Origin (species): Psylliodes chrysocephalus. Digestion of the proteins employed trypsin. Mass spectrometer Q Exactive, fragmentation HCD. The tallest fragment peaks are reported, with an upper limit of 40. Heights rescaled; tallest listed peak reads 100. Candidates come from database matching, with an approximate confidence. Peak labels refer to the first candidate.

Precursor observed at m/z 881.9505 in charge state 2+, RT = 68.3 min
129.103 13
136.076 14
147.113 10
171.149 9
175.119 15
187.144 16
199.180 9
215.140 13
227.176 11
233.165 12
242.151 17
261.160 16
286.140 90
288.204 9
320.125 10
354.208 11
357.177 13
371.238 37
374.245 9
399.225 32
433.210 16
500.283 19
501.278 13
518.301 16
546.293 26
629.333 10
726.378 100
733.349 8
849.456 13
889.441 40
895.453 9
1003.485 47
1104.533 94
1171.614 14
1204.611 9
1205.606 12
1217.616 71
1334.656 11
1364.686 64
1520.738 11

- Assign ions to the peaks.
  y1 (175.119) | y3 (371.238) | y4 (500.283) | y6 (726.378) | y7 (889.441) | y8 (1003.485) | y9 (1104.533) | y10 (1217.616) | y11 (1364.686) | b3 (286.140) | b4 (399.225) | b5 (546.293) | a5 (518.301) | int(LT-CO) (187.144) | int(LL-CO) (199.180) | int(LT) (215.140) | int(LL) (227.176) | int(LF-CO) (233.165) | int(LF) (261.160) | int(LLF) (374.245) | imm. Y (136.076)

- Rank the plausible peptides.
  GDLLFLTNYPEEPVR
Confidence: very strong, 99%

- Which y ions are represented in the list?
  y1, y3, y4, y6, y7, y8, y9, y10 and y11.